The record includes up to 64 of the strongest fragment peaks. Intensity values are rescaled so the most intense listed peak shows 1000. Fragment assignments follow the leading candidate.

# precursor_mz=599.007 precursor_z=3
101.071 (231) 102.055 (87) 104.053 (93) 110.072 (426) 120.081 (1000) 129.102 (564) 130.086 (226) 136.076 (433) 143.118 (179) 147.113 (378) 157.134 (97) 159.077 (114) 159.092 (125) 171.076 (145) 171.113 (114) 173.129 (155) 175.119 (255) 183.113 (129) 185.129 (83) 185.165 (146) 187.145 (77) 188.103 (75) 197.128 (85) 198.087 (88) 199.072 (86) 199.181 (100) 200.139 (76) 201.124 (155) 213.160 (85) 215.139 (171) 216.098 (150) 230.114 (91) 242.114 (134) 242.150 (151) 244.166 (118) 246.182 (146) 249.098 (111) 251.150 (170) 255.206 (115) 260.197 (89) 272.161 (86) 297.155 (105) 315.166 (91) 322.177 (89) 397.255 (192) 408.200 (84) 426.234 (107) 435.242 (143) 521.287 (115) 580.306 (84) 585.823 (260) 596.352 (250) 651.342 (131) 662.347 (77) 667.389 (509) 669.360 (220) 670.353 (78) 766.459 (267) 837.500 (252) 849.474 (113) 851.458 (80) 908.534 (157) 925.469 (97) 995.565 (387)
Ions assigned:
147.11 → y1 +K
260.20 → y2 +L
397.26 → y3 +H
596.35 → y5 +AQ
667.39 → y6 +A
766.46 → y7 +V
837.50 → y8 +A
908.53 → y9 +A
995.57 → y10 +S
216.10 → b2 +QS
315.17 → b3 +V
129.10 → y1-H2O
130.09 → y1-NH3
198.09 → b2-H2O
199.07 → b2-NH3
297.16 → b3-H2O
669.36 → b7-H2O
101.07 → a1
188.10 → a2
230.11 → int. SAA
242.15 → int. AAV
272.16 → int. SAI
408.20 → int. AAQH
110.07 → immonium H
Top hit: QSVLTSAISAAVAAQHLK
Estimated probability: 99%
Modifications: none
Molecular formula: C78H135N23O25
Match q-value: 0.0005
Protein match: Dihydropteridine reductase (Dhpr, Q9VSU6)
Protein positions: 102-119
Organism: Drosophila melanogaster
Precursor neutral mass: 1793.999 Da
Stretches of unproven order: Q1-S2, L4-I8, A14-Q15

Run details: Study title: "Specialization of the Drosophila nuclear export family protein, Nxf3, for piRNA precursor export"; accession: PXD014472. The sample material stems from Drosophila melanogaster. Recorded for this sample: strain: w1118; material: ovary; genotype: wild type (control); time: 3-5 days old; treatment: Nxf3 immunoprecipitation; extract: anti-Nxf3 immunoprecipitate, on-bead trypsin digest. The peptides result from digestion with trypsin. Fragment spectra were generated by HCD and measured on Q Exactive HF.